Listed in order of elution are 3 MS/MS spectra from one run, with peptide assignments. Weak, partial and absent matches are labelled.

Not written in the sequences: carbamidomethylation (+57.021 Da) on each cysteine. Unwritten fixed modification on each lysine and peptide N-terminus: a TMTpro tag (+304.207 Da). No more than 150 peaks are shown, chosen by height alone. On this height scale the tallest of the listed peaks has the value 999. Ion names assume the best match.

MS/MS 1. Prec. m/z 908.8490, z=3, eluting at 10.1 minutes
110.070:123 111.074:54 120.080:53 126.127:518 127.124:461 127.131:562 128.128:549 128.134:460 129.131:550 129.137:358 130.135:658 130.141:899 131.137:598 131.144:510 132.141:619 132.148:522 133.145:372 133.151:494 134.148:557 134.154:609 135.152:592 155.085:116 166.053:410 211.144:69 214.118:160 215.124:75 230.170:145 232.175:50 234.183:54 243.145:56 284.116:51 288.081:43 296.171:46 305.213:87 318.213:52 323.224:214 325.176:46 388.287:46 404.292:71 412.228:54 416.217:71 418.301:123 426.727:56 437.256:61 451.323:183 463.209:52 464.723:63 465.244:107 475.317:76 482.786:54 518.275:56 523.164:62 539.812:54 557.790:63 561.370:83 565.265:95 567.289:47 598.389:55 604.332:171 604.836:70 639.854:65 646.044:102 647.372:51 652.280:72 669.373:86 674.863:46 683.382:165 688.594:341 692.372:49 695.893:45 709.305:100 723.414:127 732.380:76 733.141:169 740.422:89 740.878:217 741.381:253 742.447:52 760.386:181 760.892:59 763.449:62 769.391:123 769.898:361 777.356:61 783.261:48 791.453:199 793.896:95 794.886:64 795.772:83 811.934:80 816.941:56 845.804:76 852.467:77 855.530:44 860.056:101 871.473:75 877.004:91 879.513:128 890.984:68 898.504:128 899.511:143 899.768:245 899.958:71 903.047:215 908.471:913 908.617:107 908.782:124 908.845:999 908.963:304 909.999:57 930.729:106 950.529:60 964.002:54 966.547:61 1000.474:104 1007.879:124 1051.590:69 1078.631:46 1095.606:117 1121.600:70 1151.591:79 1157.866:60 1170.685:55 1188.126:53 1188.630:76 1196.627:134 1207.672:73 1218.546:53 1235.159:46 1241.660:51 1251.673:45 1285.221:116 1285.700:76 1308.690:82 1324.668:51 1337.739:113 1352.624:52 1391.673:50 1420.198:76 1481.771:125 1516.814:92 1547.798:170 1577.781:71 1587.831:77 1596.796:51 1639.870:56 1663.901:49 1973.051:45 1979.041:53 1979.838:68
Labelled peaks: none
Peptide candidates: no peptide assigned
Measured neutral mass: 2723.525 Da

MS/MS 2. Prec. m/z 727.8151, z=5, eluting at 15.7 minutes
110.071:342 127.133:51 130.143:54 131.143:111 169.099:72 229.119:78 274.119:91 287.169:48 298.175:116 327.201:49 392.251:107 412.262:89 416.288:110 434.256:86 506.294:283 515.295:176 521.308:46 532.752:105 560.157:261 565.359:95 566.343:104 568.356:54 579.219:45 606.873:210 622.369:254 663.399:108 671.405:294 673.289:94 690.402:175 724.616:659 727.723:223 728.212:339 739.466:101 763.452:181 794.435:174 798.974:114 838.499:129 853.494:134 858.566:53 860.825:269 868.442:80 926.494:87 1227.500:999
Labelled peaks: none
Peptide candidates: no confident match
Measured neutral mass: 3634.039 Da

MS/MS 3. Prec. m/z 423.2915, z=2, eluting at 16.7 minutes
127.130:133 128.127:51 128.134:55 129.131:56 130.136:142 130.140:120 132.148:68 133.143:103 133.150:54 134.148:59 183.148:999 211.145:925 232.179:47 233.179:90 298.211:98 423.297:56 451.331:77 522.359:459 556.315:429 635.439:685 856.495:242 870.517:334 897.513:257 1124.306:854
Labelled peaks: none
Peptide candidates: no peptide assigned
Measured neutral mass: 844.568 Da

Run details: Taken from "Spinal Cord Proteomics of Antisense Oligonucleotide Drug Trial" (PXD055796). The sample comes from Homo sapiens. The sample: run type: fraction series; material: spinal cord tissue; extract: high-pH reversed-phase peptide fraction; fraction: 56. enzyme=trypsin. Setup: Orbitrap Astral, HCD.